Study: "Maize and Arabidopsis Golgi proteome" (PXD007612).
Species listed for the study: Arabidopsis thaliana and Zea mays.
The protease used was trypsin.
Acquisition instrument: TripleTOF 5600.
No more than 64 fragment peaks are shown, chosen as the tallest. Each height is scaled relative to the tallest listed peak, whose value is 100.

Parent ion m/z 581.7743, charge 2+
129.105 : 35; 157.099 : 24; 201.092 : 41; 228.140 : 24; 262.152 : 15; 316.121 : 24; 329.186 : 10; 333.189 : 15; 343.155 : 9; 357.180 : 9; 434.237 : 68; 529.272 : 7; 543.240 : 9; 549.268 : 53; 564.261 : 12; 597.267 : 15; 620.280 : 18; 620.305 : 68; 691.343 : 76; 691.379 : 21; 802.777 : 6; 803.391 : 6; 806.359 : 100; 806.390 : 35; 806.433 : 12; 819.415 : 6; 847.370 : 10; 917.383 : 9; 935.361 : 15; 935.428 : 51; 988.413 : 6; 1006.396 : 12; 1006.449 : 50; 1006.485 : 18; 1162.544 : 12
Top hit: GVAEDAADTASR
ID confidence: 0.99
Modified residues: none
Elemental formula: C45H75N15O21
Precursor mass error: +6.7 ppm
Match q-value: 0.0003
From protein: Uncharacterized protein (Zm00014a_005107, A0A3L6FT46)
Protein positions: 131-142
Species: Zea mays
Measured neutral mass: 1161.534 Da
Order not shown by the fragments: G1-V2
Labelled peaks: {"a_2": 129.105, "b_2": 157.099, "int(AE)": 201.092, "b_3": 228.140, "y_2": 262.152, "int(AED)": 316.121, "a_4": 329.186, "y_3": 333.189, "b_4": 357.180, "y_4": 434.237, "b_6": 543.240, "y_5": 549.268, "y_6": 620.305, "y_7": 691.343, "y_8": 806.359, "y_9-H2O": 917.383, "y_9": 935.428, "b_11": 988.413, "y_10": 1006.449, "parent": 1162.544}